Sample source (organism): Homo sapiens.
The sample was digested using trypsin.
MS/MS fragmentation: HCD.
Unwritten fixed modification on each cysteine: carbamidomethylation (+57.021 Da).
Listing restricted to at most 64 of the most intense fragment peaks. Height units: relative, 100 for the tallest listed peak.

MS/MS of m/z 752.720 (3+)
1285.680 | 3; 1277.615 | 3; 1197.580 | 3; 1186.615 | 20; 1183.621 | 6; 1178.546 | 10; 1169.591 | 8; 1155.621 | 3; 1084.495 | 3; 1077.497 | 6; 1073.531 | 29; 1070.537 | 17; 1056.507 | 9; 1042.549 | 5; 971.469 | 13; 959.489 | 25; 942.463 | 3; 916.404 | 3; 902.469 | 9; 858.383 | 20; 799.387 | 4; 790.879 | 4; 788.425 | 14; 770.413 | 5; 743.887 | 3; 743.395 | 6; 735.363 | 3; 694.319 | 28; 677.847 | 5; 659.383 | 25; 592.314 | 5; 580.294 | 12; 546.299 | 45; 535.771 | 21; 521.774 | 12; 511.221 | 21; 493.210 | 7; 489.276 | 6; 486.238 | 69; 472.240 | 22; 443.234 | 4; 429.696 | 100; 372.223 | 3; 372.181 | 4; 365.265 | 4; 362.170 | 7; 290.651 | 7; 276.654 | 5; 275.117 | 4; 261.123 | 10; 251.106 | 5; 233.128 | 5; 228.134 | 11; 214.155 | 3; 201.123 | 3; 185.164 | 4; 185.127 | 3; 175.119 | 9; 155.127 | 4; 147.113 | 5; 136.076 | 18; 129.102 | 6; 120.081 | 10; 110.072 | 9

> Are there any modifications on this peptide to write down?
No, nothing to report.

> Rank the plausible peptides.
ARSQHYDLVLNGNEIGGGSIR [very high]

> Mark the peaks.
110.07 is imm. H, 136.08 is imm. Y, 175.12 is y1, 201.12 is SI internal, 228.13 is LN internal, 290.65 is b5++, 372.18 is b6++, 429.70 is b7++, 443.23 is b4, 486.24 is b8++, 489.28 is y5, 535.77 is b9++, 546.30 is y6, 580.29 is b5, 592.31 is b10++, 659.38 is y7, 677.85 is b12++, 770.41 is y8-H2O, 788.43 is y8, 790.88 is b14-NH3++, 799.39 is b14++, 858.38 is b7, 902.47 is y9, 942.46 is y10-NH3, 959.49 is y10, 971.47 is b8, 1056.51 is y11-NH3, 1070.54 is b9, 1073.53 is y11, 1155.62 is a10, 1169.59 is y12-NH3, 1183.62 is b10, 1186.62 is y12, 1285.68 is y13

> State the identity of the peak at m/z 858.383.
The peak at m/z 858.383 is b7: the first 7 residues (ARSQHYD), charge 1+.

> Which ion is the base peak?
At m/z 429.696: b7++, corresponding to the first 7 residues (ARSQHYD), charge 2+.

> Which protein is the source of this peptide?
Aspartate--tRNA ligase, mitochondrial (DARS2, Q6PI48), residues 522 to 542.